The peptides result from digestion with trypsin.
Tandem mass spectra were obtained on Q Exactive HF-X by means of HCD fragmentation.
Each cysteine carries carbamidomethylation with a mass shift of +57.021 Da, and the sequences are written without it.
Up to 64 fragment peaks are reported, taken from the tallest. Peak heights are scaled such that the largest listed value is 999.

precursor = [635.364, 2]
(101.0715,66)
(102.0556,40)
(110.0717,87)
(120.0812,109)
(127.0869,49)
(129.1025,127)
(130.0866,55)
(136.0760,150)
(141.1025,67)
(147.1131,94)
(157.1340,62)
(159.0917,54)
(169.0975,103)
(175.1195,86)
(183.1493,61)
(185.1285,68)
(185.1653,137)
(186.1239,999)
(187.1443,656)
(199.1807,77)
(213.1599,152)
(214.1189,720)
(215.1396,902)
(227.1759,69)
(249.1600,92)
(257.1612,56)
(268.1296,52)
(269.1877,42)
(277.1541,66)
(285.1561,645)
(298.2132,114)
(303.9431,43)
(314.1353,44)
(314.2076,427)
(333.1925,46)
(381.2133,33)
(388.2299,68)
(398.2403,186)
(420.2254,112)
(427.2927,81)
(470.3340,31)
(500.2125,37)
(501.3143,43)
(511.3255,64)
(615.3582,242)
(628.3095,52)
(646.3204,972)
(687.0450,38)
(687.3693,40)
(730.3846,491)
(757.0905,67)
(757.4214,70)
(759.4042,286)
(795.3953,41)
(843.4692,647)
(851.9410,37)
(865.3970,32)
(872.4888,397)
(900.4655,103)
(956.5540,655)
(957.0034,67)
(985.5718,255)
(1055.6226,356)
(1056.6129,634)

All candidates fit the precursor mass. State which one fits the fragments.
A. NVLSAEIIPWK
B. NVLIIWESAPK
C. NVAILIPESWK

It's C: NVAILIPESWK. Matched b and y fragment ions: 4 for A, 3 for B and 12 for C.

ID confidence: very strong, 99%
Peaks accounted for: E immonium 102.0556; y_1-H2O 129.1025; y_1-NH3 130.0866; y_1 147.1131; int(AI-CO) 157.1340; W immonium 159.0917; int(AI) 185.1285; a_2 186.1239; int(IL-CO) 199.1807; b_2 214.1189; int(IL) 227.1759; a_3 257.1612; b_3-NH3 268.1296; b_3 285.1561; int(AIL) 298.2132; int(PES) 314.1353; y_2 333.1925; b_4-NH3 381.2133; b_4 398.2403; y_3 420.2254; int(PESW) 500.2125; b_5 511.3255; y_5-H2O 628.3095; y_5 646.3204; y_6 759.4042; y_7 872.4888; y_8 985.5718; y_9 1056.6129